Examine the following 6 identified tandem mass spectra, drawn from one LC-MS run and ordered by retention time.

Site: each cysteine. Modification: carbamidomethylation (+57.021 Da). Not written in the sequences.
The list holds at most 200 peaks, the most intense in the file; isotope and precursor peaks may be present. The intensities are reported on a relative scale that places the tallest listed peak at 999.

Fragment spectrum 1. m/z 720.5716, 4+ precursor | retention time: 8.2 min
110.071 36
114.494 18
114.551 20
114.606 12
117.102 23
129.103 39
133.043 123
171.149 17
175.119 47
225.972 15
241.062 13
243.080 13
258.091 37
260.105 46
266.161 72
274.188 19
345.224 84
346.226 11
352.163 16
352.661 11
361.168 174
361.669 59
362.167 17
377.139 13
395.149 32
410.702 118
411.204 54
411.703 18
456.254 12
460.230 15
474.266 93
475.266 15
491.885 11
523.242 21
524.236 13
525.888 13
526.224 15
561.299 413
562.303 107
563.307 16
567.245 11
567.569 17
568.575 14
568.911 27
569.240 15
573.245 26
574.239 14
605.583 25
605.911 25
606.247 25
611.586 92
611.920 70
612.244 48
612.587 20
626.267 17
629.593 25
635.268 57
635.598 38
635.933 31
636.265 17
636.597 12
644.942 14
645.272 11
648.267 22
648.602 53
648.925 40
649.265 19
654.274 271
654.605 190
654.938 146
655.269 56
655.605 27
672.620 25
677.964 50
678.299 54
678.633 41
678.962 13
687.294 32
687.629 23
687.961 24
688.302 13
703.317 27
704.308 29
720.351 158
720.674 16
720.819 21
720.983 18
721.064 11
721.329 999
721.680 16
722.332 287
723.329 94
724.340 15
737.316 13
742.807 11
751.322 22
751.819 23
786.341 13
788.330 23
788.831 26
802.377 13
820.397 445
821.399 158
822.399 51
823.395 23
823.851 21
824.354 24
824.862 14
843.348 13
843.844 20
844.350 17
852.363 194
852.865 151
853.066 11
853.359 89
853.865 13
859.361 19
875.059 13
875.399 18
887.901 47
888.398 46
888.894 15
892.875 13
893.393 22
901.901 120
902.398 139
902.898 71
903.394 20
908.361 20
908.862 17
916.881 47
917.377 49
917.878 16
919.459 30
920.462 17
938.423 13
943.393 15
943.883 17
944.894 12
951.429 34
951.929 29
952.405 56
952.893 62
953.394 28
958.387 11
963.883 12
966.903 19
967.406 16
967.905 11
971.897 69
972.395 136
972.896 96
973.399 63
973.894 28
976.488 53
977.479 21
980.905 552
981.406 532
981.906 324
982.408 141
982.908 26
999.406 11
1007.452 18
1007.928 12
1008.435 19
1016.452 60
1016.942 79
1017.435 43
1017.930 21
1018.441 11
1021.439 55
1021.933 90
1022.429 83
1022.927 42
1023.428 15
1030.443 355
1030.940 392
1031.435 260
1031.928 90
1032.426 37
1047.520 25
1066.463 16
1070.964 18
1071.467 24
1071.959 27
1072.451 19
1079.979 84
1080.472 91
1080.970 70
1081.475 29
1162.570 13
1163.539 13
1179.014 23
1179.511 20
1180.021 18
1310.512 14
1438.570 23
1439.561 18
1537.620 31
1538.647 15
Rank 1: CPHKPLGENNCGHSEDAGVVCSEAVR
Est. probability: 99%
Modifications: only the fixed ones; Elemental formula: C115H183N39O42S3; Calculated mass: 2878.2545 Da; Precursor mass error: +1.0 ppm; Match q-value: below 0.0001; Measured neutral mass: 2878.257 Da; Residues whose order the peaks leave open: C1-P2, P5-E8, N9-C11, G12-H13, S14-E15
Peaks accounted for: imm(H) 110.071, a1 133.043, y1 175.119, b2 258.091, internal-VC 260.105, internal-HK 266.161, y2 274.188, y3 345.224, y3 13C 346.226, y6-H2O(2+) 352.163, y6(2+) 361.168, y6(2+) 13C 361.669, y6(2+) 13C2 362.167, b3-H2O 377.139, b3 395.149, y7(2+) 410.702, y7(2+) 13C 411.204, y7(2+) 13C2 411.703, y4-H2O 456.254, b8(2+) 460.230, y4 474.266, y4 13C 475.266, b4 523.242, y5 561.299, y5 13C 562.303, y5 13C2 563.307, b15(3+) 573.245, b16(3+) 611.586, b16(3+) 13C 611.920, b17(3+) 635.268, b17(3+) 13C 635.598, b17(3+) 13C2 635.933, b17(3+) 13C3 636.265, b11(2+) 654.274, b19(3+) 687.294, b19(3+) 13C 687.629, b19(3+) 13C2 687.961, y6-H2O 703.317, y6-NH3 704.308, b13-NH3(2+) 742.807, b13(2+) 751.322, b13(2+) 13C 751.819, y22(3+) 786.341, y7-H2O 802.377, y7 820.397, y7 13C 821.399, y7 13C2 822.399, y7 13C3 823.395, b15(2+) 859.361, b16-NH3(2+) 908.361, b16-NH3(2+) 13C 908.862, b16(2+) 916.881, b16(2+) 13C 917.377, b16(2+) 13C2 917.878, b8 919.459, b8 13C 920.462, b17-H2O(2+) 943.393, b17-NH3(2+) 943.883, b17(2+) 952.405, b18-H2O(2+) 971.897, b18-NH3(2+) 972.395, b18-NH3(2+) 13C 972.896, b18-NH3(2+) 13C2 973.399, b18-NH3(2+) 13C3 973.894, y9 976.488, b18(2+) 980.905, b18(2+) 13C 981.406, b18(2+) 13C2 981.906, b18(2+) 13C3 982.408, b9-NH3 1016.452, b19-H2O(2+) 1021.439, b19-NH3(2+) 1021.933, b19-NH3(2+) 13C 1022.429, b19-NH3(2+) 13C2 1022.927, b19-NH3(2+) 13C3 1023.428, b19(2+) 1030.443, b19(2+) 13C 1030.940, b19(2+) 13C2 1031.435, b19(2+) 13C3 1031.928, y10 1047.520, b20-H2O(2+) 1070.964, b20-H2O(2+) 13C 1071.467, b20-H2O(2+) 13C2 1071.959, b20(2+) 1079.979, b20(2+) 13C 1080.472, b20(2+) 13C2 1080.970, b20(2+) 13C3 1081.475, y11 1162.570, y22(2+) 1179.014, y22(2+) 13C 1179.511, y22(2+) 13C2 1180.021

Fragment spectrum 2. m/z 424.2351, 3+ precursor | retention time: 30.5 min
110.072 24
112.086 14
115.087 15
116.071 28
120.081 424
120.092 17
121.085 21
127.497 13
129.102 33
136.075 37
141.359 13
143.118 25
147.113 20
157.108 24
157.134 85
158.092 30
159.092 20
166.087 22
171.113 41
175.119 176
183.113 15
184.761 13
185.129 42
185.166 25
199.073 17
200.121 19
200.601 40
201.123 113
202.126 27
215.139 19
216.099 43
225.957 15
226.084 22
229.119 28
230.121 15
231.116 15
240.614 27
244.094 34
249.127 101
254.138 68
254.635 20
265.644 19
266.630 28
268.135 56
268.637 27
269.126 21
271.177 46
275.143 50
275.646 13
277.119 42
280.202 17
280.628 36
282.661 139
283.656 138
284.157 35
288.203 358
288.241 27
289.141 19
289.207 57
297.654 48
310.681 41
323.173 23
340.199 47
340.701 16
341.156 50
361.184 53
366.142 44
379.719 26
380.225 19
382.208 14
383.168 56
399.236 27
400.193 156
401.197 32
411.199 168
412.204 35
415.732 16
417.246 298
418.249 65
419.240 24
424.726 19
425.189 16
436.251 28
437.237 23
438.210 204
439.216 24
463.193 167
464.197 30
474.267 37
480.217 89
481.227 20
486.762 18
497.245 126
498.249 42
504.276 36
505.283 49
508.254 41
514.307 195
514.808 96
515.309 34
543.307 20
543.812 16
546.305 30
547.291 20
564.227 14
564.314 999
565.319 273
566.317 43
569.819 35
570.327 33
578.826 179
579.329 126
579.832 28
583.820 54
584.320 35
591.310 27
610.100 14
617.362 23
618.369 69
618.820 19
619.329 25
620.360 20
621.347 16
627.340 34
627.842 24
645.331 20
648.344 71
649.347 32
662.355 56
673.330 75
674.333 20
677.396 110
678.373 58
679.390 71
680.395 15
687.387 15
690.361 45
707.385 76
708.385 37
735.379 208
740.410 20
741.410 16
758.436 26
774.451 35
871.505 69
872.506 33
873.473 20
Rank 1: NERPPIFEIR
Est. probability: 99%
Modifications: none; Elemental formula: C57H91N17O16; Calculated mass: 1269.6830 Da; Precursor mass error: +0.4 ppm; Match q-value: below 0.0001; Measured neutral mass: 1269.683 Da; Residues whose order the peaks leave open: none
Peaks accounted for: imm(R-NH3) 112.086, imm(F) 120.081, imm(F) 13C 121.085, y1-H2O 157.108, y1-NH3 158.092, y1 175.119, y3-H2O(2+) 200.121, b3(2+) 200.601, a2 216.099, b2-H2O 226.084, b4-NH3(2+) 240.614, b2 244.094, b4(2+) 249.127, y2-NH3 271.177, internal-FE 277.119, y4(2+) 282.661, y2 288.203, b5-NH3(2+) 289.141, y2 13C 289.207, b5(2+) 297.654, b3-NH3 383.168, y3-H2O 399.236, b3 400.193, b3 13C 401.197, y3 417.246, y3 13C 418.249, y7(2+) 436.251, b4-NH3 480.217, b4 497.245, b4 13C 498.249, y8(2+) 514.307, y8(2+) 13C 514.808, y8(2+) 13C2 515.309, y4-H2O 546.305, y4-NH3 547.291, y4 564.314, y4 13C 565.319, y9-H2O(2+) 569.819, y9(2+) 578.826, y9(2+) 13C 579.329, y9(2+) 13C2 579.832, y5 677.396, a6 679.390, a6 13C 680.395, b6-NH3 690.361, b6 707.385, b6 13C 708.385, y6 774.451, y7 871.505, y7 13C 872.506

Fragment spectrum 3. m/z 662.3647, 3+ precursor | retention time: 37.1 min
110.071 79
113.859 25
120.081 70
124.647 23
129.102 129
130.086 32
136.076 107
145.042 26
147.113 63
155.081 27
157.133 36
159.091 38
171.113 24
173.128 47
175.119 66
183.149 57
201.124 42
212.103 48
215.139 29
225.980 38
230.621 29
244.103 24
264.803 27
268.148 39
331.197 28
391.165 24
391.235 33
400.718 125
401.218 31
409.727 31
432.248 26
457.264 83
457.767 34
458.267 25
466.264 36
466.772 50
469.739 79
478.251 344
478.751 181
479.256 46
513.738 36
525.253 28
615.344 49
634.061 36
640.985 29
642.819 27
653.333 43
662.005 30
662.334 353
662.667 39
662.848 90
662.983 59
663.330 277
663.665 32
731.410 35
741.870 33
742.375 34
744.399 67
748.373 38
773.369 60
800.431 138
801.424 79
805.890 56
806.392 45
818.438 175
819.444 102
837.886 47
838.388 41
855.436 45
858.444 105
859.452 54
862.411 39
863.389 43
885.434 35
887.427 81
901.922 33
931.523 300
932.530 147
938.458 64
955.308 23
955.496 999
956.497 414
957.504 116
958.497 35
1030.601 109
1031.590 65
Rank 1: KPDPPPVSLVPNEQQLAR
Est. probability: 90%
Modifications: none; Elemental formula: C88H145N25O27; Calculated mass: 1984.0742 Da; Precursor mass error: -1.0 ppm; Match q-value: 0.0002; Measured neutral mass: 1984.072 Da; Residues whose order the peaks leave open: K1-P5, P6-V7, E13-A17
Peaks accounted for: internal-SL-CO 173.128, y1 175.119, internal-SL 201.124, internal-PN 212.103, b5(2+) 268.148, internal-PPPV 391.235, b8-H2O(2+) 400.718, b8-H2O(2+) 13C 401.218, b8(2+) 409.727, b9-H2O(2+) 457.264, b9-H2O(2+) 13C 457.767, b9-H2O(2+) 13C2 458.267, b9(2+) 466.264, y8-NH3(2+) 469.739, y8(2+) 478.251, y8(2+) 13C 478.751, y8(2+) 13C2 479.256, b7 731.410, y6 744.399, b8-H2O 800.431, b8-NH3 801.424, b8 818.438, b8 13C 819.444, y7 858.444, y7 13C 859.452, b9 931.523, b9 13C 932.530, y8-NH3 938.458, y8 955.496, y8 13C 956.497, y8 13C2 957.504, b10 1030.601

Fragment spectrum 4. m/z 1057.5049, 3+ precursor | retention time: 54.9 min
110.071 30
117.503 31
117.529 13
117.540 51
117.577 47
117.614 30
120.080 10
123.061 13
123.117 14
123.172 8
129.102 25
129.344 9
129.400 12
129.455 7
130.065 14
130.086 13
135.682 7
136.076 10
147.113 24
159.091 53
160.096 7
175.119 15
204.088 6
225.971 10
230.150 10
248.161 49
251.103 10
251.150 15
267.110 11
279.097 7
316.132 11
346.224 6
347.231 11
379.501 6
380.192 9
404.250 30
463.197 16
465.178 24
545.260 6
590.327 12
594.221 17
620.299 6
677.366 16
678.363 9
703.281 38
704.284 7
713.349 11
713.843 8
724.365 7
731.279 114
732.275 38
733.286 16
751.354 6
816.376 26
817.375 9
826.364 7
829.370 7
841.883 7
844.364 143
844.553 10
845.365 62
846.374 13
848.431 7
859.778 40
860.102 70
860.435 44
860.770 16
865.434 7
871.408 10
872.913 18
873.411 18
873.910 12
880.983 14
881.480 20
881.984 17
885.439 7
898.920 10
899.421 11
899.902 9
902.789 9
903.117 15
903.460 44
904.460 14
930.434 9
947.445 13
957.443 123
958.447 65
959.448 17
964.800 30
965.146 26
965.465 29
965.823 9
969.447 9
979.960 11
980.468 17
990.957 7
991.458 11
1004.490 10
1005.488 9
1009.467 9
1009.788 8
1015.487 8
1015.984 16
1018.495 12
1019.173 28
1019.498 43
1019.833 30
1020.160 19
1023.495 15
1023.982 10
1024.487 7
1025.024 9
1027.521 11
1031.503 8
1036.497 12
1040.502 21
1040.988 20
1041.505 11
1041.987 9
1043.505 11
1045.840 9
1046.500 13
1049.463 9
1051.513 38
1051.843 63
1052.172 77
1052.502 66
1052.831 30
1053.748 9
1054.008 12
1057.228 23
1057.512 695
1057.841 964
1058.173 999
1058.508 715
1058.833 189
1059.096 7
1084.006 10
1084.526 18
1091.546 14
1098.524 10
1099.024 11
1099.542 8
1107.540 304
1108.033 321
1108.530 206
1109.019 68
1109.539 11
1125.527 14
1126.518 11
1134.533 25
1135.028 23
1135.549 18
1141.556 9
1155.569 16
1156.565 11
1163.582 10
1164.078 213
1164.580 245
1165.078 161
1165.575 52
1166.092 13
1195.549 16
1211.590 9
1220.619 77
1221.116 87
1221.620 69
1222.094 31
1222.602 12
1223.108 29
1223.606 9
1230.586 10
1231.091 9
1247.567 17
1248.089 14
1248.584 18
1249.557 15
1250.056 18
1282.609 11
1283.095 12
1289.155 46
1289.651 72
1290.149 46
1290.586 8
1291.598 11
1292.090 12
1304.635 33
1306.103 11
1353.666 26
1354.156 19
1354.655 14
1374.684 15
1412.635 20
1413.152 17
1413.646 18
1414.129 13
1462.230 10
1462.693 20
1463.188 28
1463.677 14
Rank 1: DYWEHILPASGRPNCPSVSTPESWGVTK
Est. probability: 99%
Modifications: only the fixed ones; Elemental formula: C141H208N38O44S; Calculated mass: 3169.4927 Da; Precursor mass error: +0.0 ppm; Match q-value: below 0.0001; Measured neutral mass: 3169.493 Da; Residues whose order the peaks leave open: D1-Y2, P8-A9, G11-R12, P13-C15, P21-E22
Peaks accounted for: imm(H) 110.071, y1-H2O 129.102, y1-NH3 130.086, imm(Y) 136.076, y1 147.113, imm(W) 159.091, imm(W) 13C 160.096, y2-H2O 230.150, y2 248.161, a2 251.103, internal-HI 251.150, internal-EH 267.110, b2 279.097, internal-WE 316.132, y3 347.231, internal-EHI 380.192, y4 404.250, b3 465.178, y5 590.327, b4 594.221, y6 677.366, a5 703.281, a5 13C 704.284, b12(2+) 713.349, b5 731.279, y15-NH3(2+) 816.376, b6-H2O 826.364, b6 844.364, b6 13C 845.365, b6 13C2 846.374, y8-H2O 885.439, b15(2+) 898.920, b15(2+) 13C 899.421, y25(3+) 902.789, y25(3+) 13C 903.117, y8 903.460, y8 13C 904.460, b16(2+) 947.445, b7 957.443, b7 13C 958.447, b7 13C2 959.448, y18(2+) 979.960, y18(2+) 13C 980.468, b17(2+) 990.957, b17(2+) 13C 991.458, y9 1004.490, y9 13C 1005.488, y19(2+) 1023.495, b18-H2O(2+) 1031.503, b8-H2O 1036.497, b18(2+) 1040.502, p-H2O(3+) 1051.513, p-H2O(3+) 13C 1051.843, p-H2O(3+) 13C2 1052.172, p-H2O(3+) 13C3 1052.502, p(3+) 1057.512, p(3+) 13C 1057.841, p(3+) 13C2 1058.173, p(3+) 13C3 1058.508, b19(2+) 1084.006, y10 1091.546, y21-H2O(2+) 1098.524, y21-H2O(2+) 13C 1099.024, y21(2+) 1107.540, y21(2+) 13C 1108.033, y21(2+) 13C2 1108.530, b9 1125.527, b20(2+) 1134.533, b20(2+) 13C 1135.028, y22-NH3(2+) 1155.569, y22(2+) 1164.078, y22(2+) 13C 1164.580, y22(2+) 13C2 1165.078, y22(2+) 13C3 1165.575, y23(2+) 1220.619, y23(2+) 13C 1221.116, y23(2+) 13C2 1221.620, b22(2+) 1247.567, y24(2+) 1289.155, y24(2+) 13C 1289.651, y24(2+) 13C2 1290.149, y25(2+) 1353.666, y25(2+) 13C 1354.156, y25(2+) 13C2 1354.655, y13 1374.684, b25(2+) 1412.635

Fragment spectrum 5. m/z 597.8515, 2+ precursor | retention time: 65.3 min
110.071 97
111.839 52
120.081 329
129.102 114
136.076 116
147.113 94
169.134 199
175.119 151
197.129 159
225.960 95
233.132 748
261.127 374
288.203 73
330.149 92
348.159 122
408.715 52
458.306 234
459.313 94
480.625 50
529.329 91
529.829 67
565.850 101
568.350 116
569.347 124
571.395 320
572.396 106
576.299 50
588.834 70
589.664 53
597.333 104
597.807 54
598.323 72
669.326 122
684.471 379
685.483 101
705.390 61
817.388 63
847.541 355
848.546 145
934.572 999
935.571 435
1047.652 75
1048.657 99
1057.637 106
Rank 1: M[Oxidation]LSYIIGLIR
Est. probability: 99%
Modifications: oxidation on M1; Elemental formula: C55H95N13O14S; Calculated mass: 1193.6842 Da; Precursor mass error: +3.5 ppm; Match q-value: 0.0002; Measured neutral mass: 1193.688 Da; Residues whose order the peaks leave open: G7-L8
Peaks accounted for: imm(Y) 136.076, y1 175.119, b2-CH4SO 197.129, a2 233.132, b2 261.127, y2 288.203, b3-H2O 330.149, b3 348.159, y4 458.306, y4 13C 459.313, p-CH4SO(2+) 565.850, y5 571.395, y5 13C 572.396, y6 684.471, y7 847.541, y7 13C 848.546, y8 934.572, y8 13C 935.571, y9 1047.652

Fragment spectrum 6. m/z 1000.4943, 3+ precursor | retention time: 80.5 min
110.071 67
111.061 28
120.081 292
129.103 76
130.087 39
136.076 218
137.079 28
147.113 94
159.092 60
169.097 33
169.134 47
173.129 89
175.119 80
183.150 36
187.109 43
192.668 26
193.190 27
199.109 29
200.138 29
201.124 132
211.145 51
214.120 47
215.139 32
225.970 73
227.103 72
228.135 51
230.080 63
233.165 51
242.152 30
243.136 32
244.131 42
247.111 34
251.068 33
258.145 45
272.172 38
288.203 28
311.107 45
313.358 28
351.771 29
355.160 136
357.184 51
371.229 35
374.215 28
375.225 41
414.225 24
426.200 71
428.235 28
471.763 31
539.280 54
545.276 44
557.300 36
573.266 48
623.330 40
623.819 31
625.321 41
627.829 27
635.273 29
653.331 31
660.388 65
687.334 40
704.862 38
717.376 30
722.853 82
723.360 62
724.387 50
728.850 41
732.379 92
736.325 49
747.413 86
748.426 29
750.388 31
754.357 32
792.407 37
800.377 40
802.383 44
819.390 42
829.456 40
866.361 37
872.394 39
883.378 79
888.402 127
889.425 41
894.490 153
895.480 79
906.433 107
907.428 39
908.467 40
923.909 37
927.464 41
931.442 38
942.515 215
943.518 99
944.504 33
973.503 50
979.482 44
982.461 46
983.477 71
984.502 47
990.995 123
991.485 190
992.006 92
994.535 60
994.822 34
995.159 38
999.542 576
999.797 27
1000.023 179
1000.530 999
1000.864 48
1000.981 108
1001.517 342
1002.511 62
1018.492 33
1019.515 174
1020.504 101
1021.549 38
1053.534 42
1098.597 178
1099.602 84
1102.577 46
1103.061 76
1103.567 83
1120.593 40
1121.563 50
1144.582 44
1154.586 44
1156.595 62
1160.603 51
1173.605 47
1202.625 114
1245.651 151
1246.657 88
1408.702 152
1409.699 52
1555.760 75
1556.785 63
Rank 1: SILGGEYDALPEQAFYM[Oxidation]VGPIEEVVEK
Est. probability: 98%
Modifications: oxidation on M17; Elemental formula: C136H207N29O45S; Calculated mass: 2998.4522 Da; Precursor mass error: +3.0 ppm; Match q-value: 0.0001; Measured neutral mass: 2998.461 Da; Residues whose order the peaks leave open: S1-I2, L3-G4, G5-E6, Y7-A9, P11-A14, V18-G19, P20-I21, E22-V24, V25-E26
Peaks accounted for: imm(F) 120.081, y1-H2O 129.103, y1-NH3 130.087, imm(Y) 136.076, imm(Y) 13C 137.079, y1 147.113, a2 173.129, b2 201.124, internal-LGG 228.135, y2-H2O 258.145, internal-PEQ 355.160, b4 371.229, y3 375.225, y7-H2O(2+) 414.225, internal-PEQA 426.200, y8(2+) 471.763, b6-H2O 539.280, b6 557.300, internal-PEQAF 573.266, y11(2+) 623.330, y12(2+) 704.862, y6 732.379, b9-H2O 888.402, b9 906.433, b9 13C 907.428, y8 942.515, y8 13C 943.518, y17-NH3(2+) 982.461, y17(2+) 990.995, p-NH3(3+) 994.822, p-NH3(3+) 13C 995.159, b10 1019.515, y10 1098.597, y10 13C 1099.602, y11 1245.651, y11 13C 1246.657, y12 1408.702, y12 13C 1409.699, y13 1555.760

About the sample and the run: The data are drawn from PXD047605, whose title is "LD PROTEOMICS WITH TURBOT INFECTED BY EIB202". Taxon: Scophthalmus maximus. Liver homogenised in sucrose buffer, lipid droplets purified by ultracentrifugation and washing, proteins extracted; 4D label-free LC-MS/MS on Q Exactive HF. Recorded for this sample: material: liver lipid droplets; time: 48 hours post-injection; treatment: PBS injection (control). Digestion protease: trypsin. Spectra were recorded on Q Exactive HF using HCD fragmentation.